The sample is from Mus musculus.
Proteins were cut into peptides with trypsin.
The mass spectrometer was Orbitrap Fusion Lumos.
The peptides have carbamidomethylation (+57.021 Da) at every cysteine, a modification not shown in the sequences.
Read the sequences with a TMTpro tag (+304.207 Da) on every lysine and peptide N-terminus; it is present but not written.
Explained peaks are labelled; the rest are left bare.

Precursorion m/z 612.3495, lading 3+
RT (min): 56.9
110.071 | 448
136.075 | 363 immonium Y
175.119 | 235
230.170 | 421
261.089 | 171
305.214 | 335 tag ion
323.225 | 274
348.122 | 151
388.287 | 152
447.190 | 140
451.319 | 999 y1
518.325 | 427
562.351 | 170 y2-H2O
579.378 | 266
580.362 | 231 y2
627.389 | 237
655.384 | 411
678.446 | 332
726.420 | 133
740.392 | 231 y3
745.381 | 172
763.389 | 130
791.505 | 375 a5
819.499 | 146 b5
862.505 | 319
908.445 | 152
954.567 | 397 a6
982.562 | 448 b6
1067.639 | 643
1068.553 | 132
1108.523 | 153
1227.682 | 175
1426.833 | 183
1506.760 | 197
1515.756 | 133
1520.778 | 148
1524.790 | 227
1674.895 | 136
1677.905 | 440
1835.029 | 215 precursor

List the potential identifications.
RGTTVYLCEK
Confidence: very strong

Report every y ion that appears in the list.
y1, y2 and y3.

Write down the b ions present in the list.
b5 and b6.

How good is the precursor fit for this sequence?
The calculated m/z equals 612.3495; accordingly, the error equals -0.1 ppm.

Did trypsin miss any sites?
Cleavage did not occur after R1; the total is 1.